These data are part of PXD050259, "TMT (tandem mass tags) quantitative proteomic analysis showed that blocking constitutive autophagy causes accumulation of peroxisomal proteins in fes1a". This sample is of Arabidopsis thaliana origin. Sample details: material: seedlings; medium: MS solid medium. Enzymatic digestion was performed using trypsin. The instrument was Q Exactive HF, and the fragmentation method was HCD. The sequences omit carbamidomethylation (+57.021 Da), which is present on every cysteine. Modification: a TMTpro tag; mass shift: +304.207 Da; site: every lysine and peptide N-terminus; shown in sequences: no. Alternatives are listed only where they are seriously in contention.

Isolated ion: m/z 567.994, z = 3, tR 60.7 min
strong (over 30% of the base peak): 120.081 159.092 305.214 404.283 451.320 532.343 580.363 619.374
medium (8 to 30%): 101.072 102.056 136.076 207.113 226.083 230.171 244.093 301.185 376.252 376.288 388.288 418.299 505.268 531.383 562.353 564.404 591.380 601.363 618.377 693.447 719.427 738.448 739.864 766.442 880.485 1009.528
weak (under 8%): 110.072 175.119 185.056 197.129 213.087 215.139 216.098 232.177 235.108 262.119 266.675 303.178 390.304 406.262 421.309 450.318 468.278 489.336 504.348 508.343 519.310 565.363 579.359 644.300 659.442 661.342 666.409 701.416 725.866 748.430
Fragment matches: 451.320 -> y1, 580.363 -> y2, 693.447 -> y3, 404.283 -> b1, 532.343 -> b2, 619.374 -> b3, 766.442 -> b4, 880.485 -> b5, 1009.528 -> b6, 562.353 -> y2-H2O, 601.363 -> b3-H2O, 748.430 -> b4-H2O, 376.288 -> a1, 504.348 -> a2, 591.380 -> a3, 738.448 -> a4, 207.113 -> internal-SF-CO, 216.098 -> internal-QS, 226.083 -> internal-NE-H2O, 235.108 -> internal-SF, 244.093 -> internal-NE, 262.119 -> internal-FN, 101.072 -> immonium Q, 102.056 -> immonium E, 120.081 -> immonium F, 305.214 -> tag ion
Putative peptide: VQSFNELEK (99%)
Share of listed intensity explained: 66%
Measured neutral mass: 1700.960 Da